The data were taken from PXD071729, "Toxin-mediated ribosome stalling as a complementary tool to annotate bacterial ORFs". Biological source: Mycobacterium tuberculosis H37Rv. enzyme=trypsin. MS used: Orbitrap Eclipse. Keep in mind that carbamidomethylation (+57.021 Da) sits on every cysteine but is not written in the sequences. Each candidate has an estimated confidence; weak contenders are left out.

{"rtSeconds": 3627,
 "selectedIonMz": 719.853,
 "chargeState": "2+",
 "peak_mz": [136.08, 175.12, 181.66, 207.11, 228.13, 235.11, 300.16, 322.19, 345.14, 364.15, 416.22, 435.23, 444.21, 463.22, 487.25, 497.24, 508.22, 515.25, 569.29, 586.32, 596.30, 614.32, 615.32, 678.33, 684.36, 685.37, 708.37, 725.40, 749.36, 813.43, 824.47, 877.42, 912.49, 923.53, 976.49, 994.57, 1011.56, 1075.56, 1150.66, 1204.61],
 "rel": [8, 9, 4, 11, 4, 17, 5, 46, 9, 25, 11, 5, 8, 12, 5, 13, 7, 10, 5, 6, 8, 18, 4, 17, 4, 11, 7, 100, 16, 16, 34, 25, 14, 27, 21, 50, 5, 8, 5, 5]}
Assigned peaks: [(136.08, "Imm-Y"), (175.12, "y1"), (207.11, "a2"), (228.13, "internal-GLG"), (235.11, "b2"), (300.16, "internal-AEV"), (364.15, "b3"), (435.23, "a4"), (463.22, "b4"), (508.22, "y4"), (678.33, "y6"), (685.37, "y7-CH4SO"), (749.36, "y7"), (813.43, "y8-CH4SO"), (877.42, "y8"), (912.49, "y9-CH4SO"), (976.49, "y9"), (1011.56, "y10-CH4SO"), (1075.56, "y10"), (1204.61, "y11")]
Call: YAEVVQAGLGEM(ox)R, probability 0.99
Mods: oxidation on M12 | Chemical formula: C61H99N17O21S | Protein: DNA polymerase III subunit gamma/tau (dnaX, P9WNT9) | Protein's organism: Mycobacterium tuberculosis | Residues whose order the peaks leave open: Y1-A2, G8-L9, G10-M12
Likely interfering peptide: TGEGVAVVPPEQVR/2 at m/z 719.39, with b4 345.14, b5 444.21, b6 515.25, y6 725.40, y7 824.47, y8 923.53, y9 994.57, y11 1150.66